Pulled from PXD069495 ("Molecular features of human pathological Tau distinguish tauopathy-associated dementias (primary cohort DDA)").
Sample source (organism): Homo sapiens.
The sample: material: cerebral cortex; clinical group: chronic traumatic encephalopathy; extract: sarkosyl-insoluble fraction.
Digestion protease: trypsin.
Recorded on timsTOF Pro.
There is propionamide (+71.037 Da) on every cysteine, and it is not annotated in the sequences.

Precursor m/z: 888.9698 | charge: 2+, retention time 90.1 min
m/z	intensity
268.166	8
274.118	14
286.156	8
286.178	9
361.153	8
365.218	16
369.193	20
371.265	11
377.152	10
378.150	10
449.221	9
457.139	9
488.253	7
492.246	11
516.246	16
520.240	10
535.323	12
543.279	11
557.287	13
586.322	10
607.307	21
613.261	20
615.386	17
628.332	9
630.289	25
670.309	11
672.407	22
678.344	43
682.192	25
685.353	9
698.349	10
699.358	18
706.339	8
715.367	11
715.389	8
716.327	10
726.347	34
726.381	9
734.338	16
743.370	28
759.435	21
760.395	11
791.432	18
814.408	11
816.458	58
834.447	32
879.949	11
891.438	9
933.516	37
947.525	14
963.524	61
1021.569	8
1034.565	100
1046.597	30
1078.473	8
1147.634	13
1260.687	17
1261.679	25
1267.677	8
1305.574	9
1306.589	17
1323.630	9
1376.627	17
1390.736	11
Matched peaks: 615.386: y6 | 672.407: y7 +G | 759.435: y8 +S | 816.458: y9 +G | 963.524: y10 +F | 1034.565: y11 +A | 1147.634: y12 +I | 1261.679: y13 +N | 1390.736: y14 +E | 274.118: b2 +WS | 516.246: b4 +IE | 630.289: b5 +N | 743.370: b6 +I | 814.408: b7 +A | 369.193: b3-18 | 613.261: b5-17 | 726.347: b6-17 | 488.253: a4 | 879.949: p-18^2+
Sequence: WSIENIAFGSGGGLLQK
ID confidence: confident
Formula: C81H125N21O24 | Theoretical neutral mass: 1775.9206 Da | Share of listed intensity explained: 46% | Bonds covered: 10 of 16 | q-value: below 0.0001 | Taxon: Homo sapiens | Order not shown by the fragments: W1-S2, G12-K17